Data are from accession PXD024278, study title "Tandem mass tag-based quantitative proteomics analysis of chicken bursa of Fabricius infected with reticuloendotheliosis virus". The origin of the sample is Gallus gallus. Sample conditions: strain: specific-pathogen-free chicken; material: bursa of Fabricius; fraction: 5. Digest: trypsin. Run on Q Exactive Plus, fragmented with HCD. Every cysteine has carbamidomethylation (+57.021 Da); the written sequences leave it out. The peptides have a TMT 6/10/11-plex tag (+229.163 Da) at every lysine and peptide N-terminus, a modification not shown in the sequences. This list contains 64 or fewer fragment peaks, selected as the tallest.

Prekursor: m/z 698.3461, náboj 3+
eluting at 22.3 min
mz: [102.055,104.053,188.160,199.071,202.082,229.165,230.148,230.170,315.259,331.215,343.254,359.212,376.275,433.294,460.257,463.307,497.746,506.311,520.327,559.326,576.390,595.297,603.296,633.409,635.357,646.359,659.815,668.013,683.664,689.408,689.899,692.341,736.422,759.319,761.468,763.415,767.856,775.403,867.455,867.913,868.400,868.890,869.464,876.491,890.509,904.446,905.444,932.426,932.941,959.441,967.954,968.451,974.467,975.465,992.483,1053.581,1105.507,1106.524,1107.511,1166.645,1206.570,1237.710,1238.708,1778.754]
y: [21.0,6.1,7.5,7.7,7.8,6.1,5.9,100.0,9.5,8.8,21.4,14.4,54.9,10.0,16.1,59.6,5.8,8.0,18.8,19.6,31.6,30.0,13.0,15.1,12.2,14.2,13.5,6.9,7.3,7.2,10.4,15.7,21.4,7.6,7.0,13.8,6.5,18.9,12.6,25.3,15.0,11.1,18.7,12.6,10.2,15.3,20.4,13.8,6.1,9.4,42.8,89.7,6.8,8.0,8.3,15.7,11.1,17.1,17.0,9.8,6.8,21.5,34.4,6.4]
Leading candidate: unknown
Observed mass: 2092.016 Da